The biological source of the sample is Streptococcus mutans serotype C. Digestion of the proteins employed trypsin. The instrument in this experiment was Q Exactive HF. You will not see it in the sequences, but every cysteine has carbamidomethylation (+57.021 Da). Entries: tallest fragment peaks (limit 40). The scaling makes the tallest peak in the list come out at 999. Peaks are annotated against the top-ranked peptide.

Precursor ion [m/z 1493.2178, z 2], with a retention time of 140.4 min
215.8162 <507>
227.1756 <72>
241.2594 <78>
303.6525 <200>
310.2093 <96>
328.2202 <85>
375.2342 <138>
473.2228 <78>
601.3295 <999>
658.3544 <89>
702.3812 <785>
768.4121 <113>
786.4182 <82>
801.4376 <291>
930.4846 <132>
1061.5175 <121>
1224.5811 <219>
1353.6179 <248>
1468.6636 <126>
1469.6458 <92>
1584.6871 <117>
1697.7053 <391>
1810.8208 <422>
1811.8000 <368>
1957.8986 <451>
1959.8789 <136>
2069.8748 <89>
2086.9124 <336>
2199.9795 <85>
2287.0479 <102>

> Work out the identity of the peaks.
375.2342,y3
601.3295,y5
702.3812,y6
801.4376,y7
930.4846,y8
1061.5175,y9
1224.5811,y10
1353.6179,y11
1468.6636,y12
1697.7053,y14
1810.8208,y15
1957.8986,y16
2086.9124,y17
2199.9795,y18
2287.0479,y19
227.1756,b2
328.2202,b3
786.4182,b7
2069.8748,y17-NH3
310.2093,b3-H2O
768.4121,b7-H2O
473.2228,internal TLEE

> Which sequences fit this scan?
ILTLEESLEFLNDDEYMEVTPESIR
Probability correct: 0.99
Competing matches: -

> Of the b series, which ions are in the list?
b2, b3 and b7.

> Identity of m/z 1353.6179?
What appears at m/z 1353.6179 is y11, namely the last 11 residues (EYMEVTPESIR), charge 1+.

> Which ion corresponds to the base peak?
The signal at m/z 601.3295 corresponds to y5, namely the last 5 residues (PESIR), charge 1+.